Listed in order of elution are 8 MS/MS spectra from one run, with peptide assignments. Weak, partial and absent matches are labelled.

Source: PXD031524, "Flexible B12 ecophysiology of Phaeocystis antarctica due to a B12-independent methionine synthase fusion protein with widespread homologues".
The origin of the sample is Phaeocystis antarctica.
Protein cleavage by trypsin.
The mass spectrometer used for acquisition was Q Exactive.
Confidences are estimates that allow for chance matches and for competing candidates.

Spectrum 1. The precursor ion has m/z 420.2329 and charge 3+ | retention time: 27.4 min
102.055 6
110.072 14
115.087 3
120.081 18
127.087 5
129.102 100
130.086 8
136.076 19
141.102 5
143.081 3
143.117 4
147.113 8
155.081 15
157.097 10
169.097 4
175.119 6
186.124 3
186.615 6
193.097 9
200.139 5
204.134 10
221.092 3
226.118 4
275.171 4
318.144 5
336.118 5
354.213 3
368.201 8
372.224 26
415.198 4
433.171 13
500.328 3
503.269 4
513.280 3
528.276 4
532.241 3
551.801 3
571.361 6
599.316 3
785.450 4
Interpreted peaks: 147.113 is y1 | 204.134 is y2 | 275.171 is y3 | 372.224 is y4 | 186.615 is y4^2+ | 571.361 is y6 | 785.450 is y8 | 503.269 is y10^2+ | 551.801 is y11^2+ | 368.201 is y11^3+ | 157.097 is b2 | 528.276 is b11^2+ | 130.086 is y1-17 | 186.124 is y2-18 | 354.213 is y4-18 | 129.102 is a2 | 127.087 is internal PG-28 | 141.102 is internal PA-28 | 155.081 is internal PG | 169.097 is internal PA | 193.097 is internal GY-28 | 200.139 is internal AK | 221.092 is internal GY | 226.118 is internal PAG | 318.144 is internal PGY | 336.118 is internal GYD | 433.171 is internal PGYD | 532.241 is internal PGYDV | 136.076 is imm(Y)
Match: GVPGYDVAKPAGK (0.99)
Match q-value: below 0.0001
Protein: Uncharacterized protein (PANT1444_LOCUS13276, A0A7S0HM88)

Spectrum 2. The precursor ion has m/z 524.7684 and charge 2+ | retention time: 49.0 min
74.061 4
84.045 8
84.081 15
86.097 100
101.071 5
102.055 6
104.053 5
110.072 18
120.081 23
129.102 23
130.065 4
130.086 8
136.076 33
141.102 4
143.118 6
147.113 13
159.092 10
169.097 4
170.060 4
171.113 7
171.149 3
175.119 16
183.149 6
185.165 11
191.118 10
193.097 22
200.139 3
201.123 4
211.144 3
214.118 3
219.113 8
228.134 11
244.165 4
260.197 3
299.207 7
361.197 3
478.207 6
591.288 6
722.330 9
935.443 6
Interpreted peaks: 175.119 is y1 | 478.207 is y4 | 591.288 is y5 | 722.330 is y6 | 935.443 is y9 | 171.113 is b2 | 228.134 is b3 | 143.118 is a2 | 200.139 is a3 | 214.118 is internal GGV | 86.097 is imm(L/I) | 104.053 is imm(M)
Match: IGGVMIMGDR (0.99)
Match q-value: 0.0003
Protein: Mg-protoporphyrin IX chelatase (chlI, G9FIB3)

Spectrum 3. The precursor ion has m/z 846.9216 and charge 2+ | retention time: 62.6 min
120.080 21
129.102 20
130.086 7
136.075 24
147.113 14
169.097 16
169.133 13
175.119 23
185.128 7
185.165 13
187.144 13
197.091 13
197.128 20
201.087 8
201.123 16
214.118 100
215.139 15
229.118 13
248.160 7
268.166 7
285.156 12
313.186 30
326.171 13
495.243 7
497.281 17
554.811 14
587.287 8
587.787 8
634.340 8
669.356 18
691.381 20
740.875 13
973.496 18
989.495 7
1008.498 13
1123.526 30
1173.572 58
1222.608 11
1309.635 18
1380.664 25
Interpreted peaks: 147.113 is y1 | 248.160 is y2 | 691.381 is y6 | 1008.498 is y9 | 1123.526 is y10 | 1309.635 is y12 | 1380.664 is y13 | 214.118 is b2 | 313.186 is b3 | 129.102 is y1-18 | 130.086 is y1-17 | 197.091 is b2-17 | 187.144 is internal LT-28 | 197.128 is internal LT-18 | 215.139 is internal LT | 285.156 is internal NVA
Match: VNVASVDTTDSGWLTK (0.90)
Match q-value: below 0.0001
Protein: Thioredoxin domain-containing protein (PANT1444_LOCUS1092, A0A7S0DYY7)

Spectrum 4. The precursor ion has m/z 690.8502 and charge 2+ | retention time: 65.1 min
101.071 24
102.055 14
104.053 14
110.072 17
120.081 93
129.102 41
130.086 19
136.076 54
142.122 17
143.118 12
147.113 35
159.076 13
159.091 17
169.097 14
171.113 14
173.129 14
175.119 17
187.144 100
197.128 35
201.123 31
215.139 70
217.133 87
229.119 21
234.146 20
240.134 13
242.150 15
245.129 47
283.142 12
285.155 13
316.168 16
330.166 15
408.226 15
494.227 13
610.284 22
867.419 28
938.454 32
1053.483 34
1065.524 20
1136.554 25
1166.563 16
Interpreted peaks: 147.113 is y1 | 408.226 is y3 | 610.284 is y5 | 867.419 is y8 | 938.454 is y9 | 1053.483 is y10 | 1166.563 is y11 | 215.139 is b2 | 129.102 is y1-18 | 130.086 is y1-17 | 197.128 is b2-18 | 187.144 is a2 | 173.129 is internal SL-28 | 201.123 is internal SL | 229.119 is internal ID | 330.166 is internal TID | 120.081 is imm(F)
Match: ITIDAGSLSDNFK (0.90)
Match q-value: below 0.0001
Protein: DJ-1/PfpI domain-containing protein (PANT1444_LOCUS17454, A0A7S0NBL2)

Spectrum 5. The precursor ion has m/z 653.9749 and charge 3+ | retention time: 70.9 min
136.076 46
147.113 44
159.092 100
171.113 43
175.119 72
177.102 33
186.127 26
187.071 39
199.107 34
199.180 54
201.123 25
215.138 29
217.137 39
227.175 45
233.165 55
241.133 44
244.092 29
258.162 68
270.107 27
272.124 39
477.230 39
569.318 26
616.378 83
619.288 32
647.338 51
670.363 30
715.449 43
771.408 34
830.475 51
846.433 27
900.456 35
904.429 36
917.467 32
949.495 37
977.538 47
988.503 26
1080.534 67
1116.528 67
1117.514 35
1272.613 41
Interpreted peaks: 147.113 is y1 | 477.230 is y5 | 647.338 is y7 | 846.433 is y9 | 917.467 is y10 | 988.503 is y11 | 272.124 is b3 | 244.092 is internal AGD | 159.092 is imm(W)
Match: GDVAGDAAEWAAAQGITGGDK (0.90)
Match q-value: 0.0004
Protein: RRM domain-containing protein (PANT1444_LOCUS3786, A0A7S0E5N5)

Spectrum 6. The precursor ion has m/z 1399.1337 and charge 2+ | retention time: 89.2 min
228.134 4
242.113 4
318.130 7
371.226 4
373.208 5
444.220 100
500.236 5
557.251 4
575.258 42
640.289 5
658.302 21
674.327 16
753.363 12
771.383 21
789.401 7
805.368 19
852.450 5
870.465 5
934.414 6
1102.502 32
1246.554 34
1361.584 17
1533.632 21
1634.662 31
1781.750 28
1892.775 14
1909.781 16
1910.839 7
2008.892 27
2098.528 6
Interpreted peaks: 444.220 is y4 | 674.327 is y6 | 805.368 is y7 | 934.414 is y8 | 1102.502 is y10 | 1246.554 is y12 | 1361.584 is y13 | 1533.632 is y15 | 1634.662 is y16 | 1781.750 is y17 | 2008.892 is y19 | 318.130 is b3 | 789.401 is b8 | 1892.775 is y18-17 | 500.236 is b5-18 | 557.251 is b6-18 | 658.302 is b7-18 | 771.383 is b8-18 | 870.465 is b9-18 | 228.134 is internal VQ | 242.113 is internal GSP | 371.226 is internal GTIV | 373.208 is internal TGTI
Match: TTDVTGTIVQFTGDDGSPAEMVMPGDR (0.99)
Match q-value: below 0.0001
Protein: Elongation factor Tu (tufA, G9FI86)

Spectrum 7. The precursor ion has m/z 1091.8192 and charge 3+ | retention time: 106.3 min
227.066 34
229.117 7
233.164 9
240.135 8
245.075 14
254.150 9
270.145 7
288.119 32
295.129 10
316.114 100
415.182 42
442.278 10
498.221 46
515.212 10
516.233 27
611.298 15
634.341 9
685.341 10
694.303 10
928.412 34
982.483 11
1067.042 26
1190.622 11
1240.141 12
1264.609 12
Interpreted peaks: 694.303 is y6 | 928.412 is y8 | 245.075 is b2 | 316.114 is b3 | 415.182 is b4 | 516.233 is b5 | 227.066 is b2-18 | 498.221 is b5-18 | 611.298 is b6-18 | 288.119 is a3 | 229.117 is internal VE
Match: [+42.0106]-SDAVTLNDDGLVETNWDEVTESFDDM[+15.9949]GLK (0.60); alternatively another sequence or form (0.40)

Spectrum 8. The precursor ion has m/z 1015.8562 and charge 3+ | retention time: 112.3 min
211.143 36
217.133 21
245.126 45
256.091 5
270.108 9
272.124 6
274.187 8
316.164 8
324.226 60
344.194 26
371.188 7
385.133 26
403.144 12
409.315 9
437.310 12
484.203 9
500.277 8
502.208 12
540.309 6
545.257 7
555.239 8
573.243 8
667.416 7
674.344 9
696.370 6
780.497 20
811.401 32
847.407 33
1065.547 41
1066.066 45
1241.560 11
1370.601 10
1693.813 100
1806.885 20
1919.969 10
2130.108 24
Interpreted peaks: 274.187 is y2 | 500.277 is y4 | 674.344 is y6 | 811.401 is y7 | 1241.560 is y11 | 1370.601 is y12 | 1693.813 is y15 | 847.407 is y15^2+ | 1806.885 is y16 | 1919.969 is y17 | 2130.108 is y19 | 1065.547 is y19^2+ | 403.144 is b4 | 502.208 is b5 | 573.243 is b6 | 270.108 is b3-18 | 385.133 is b4-18 | 484.203 is b5-18 | 555.239 is b6-18 | 545.257 is a6 | 211.143 is internal PI | 217.133 is internal PF-28 | 245.126 is internal PF | 272.124 is internal SSP | 316.164 is internal APF | 324.226 is internal PIL | 344.194 is internal PFV | 437.310 is internal PILL | 667.416 is internal PFVPIL
Match: EASDVAPFVPILLPLLENNSDHSSPEVR (0.90)
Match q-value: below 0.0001
Protein: Uncharacterized protein (PANT1444_LOCUS4615, A0A7S0E8Z7)